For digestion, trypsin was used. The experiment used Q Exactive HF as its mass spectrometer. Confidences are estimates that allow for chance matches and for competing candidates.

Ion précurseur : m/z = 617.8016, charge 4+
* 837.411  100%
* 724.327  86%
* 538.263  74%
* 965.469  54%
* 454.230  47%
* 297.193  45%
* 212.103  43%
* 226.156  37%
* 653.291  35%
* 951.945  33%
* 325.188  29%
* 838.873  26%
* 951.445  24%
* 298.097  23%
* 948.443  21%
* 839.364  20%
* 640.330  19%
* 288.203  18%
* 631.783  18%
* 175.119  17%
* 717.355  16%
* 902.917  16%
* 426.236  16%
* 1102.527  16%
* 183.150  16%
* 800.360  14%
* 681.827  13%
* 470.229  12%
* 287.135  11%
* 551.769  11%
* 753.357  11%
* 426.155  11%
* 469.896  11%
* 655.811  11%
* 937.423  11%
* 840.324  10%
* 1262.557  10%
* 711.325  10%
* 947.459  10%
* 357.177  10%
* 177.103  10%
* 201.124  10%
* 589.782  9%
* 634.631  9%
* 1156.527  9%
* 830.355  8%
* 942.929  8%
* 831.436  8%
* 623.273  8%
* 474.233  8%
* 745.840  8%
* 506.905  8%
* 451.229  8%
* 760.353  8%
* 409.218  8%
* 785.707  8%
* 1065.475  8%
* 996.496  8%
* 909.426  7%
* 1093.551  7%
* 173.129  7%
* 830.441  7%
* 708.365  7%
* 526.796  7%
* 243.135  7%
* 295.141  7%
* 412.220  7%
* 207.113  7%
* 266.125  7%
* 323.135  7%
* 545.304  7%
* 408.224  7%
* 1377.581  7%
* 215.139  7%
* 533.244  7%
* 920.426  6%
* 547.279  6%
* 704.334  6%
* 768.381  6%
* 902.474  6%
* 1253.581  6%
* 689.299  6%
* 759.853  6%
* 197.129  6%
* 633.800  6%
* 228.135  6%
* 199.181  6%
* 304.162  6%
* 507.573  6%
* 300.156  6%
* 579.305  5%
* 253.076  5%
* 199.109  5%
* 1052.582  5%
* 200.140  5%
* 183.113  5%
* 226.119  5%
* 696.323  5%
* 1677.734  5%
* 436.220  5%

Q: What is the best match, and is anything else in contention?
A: LPGGLEPKGELDC[+57.0215]HQLADSFRE
Probability correct: 95%

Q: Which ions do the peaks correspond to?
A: [(183.150, "a(2)"), (212.103, "internal-PGG"), (215.139, "internal-LE-CO"), (226.119, "y(3)++"), (226.156, "internal-PK"), (228.135, "internal-GGL"), (243.135, "internal-LE"), (266.125, "internal-HQ"), (287.135, "y(2)-NH3"), (297.193, "a(4)"), (298.097, "internal-C[+57.0215]H"), (300.156, "internal-GLE"), (304.162, "y(2)"), (325.188, "b(4)"), (357.177, "internal-GGLE"), (412.220, "internal-EPKG"), (426.155, "internal-C[+57.0215]HQ"), (451.229, "y(3)"), (454.230, "internal-PGGLE"), (474.233, "y(8)-H2O++"), (538.263, "y(4)"), (551.769, "y(9)++"), (623.273, "y(10)-NH3++"), (631.783, "y(10)++"), (634.631, "y(16)+++"), (640.330, "internal-PKGELD"), (653.291, "y(5)"), (689.299, "y(11)++"), (724.327, "y(6)"), (745.840, "y(12)++"), (753.357, "y(20)+++"), (785.707, "y(21)+++"), (830.355, "y(14)-NH3++"), (837.411, "y(7)"), (838.873, "y(14)++"), (902.917, "y(15)++"), (942.929, "y(16)-NH3++"), (947.459, "y(8)-H2O"), (948.443, "y(8)-NH3"), (951.445, "y(16)++"), (951.945, "y(16)++ M+1"), (965.469, "y(8)"), (1102.527, "y(9)"), (1262.557, "y(10)"), (1377.581, "y(11)")]

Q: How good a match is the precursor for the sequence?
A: The m/z calculates to 617.8023, so the error is -1.2 ppm.

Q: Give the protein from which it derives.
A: Insulin-like growth factor-binding protein 4 (IGFBP4, P22692), residues 237 to 258.

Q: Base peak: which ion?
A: The peak at m/z 837.411 is y(7): the last 7 residues (LADSFRE), charge 1+.

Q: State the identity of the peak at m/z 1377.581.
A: That peak, m/z 1377.581, is y(11): the last 11 residues (DCHQLADSFRE), charge 1+.